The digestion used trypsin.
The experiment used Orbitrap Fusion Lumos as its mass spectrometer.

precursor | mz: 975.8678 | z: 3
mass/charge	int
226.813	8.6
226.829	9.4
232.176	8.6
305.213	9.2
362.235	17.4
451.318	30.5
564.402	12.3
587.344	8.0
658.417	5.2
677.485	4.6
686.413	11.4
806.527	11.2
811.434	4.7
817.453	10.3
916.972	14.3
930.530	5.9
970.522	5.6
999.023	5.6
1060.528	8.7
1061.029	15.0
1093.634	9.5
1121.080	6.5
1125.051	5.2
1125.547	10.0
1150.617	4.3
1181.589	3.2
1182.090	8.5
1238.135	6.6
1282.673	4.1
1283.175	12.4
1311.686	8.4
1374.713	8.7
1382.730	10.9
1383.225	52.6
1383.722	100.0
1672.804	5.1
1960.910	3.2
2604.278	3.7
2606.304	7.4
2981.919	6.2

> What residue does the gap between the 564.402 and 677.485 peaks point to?
The peaks are 113.083 apart, matching leucine or isoleucine (L/I) with residue mass 113.084.

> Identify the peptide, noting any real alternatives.
[TMTpro]-GPQVMLGYWQRPDATDEIIK[TMTpro]
Estimated confidence: 99%

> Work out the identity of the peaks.
451.32: y1 | 362.24: b1 | 1061.03: b16^2 isotope | 916.97: b13^2 | 1283.18: y19^2 isotope | 564.40: y2 | 686.41: b4 | 806.53: y4 | 817.45: b5 | 1125.55: b17^2 isotope | 1093.63: y7 | 305.21: cleaved tag | 1060.53: b16^2 | 1182.09: b18^2 isotope | 587.34: b3 | 1238.14: b19^2 | 930.53: b6 | 1125.05: b17^2 | 658.42: a4 | 677.49: y3 | 1150.62: b8 | 1282.67: y19^2 | 1181.59: b18^2

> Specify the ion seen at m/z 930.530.
The ion observed at m/z 930.530 is b6. It represents the first 6 residues (GPQVML), charge 1+.

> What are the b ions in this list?
b1, b3, b4, b5, b6, b8, b13, b16, b17, b18 and b19.

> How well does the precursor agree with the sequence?
The mass error is +3.4 ppm, as the calculated m/z is 975.8645.

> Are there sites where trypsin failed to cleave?
No, none.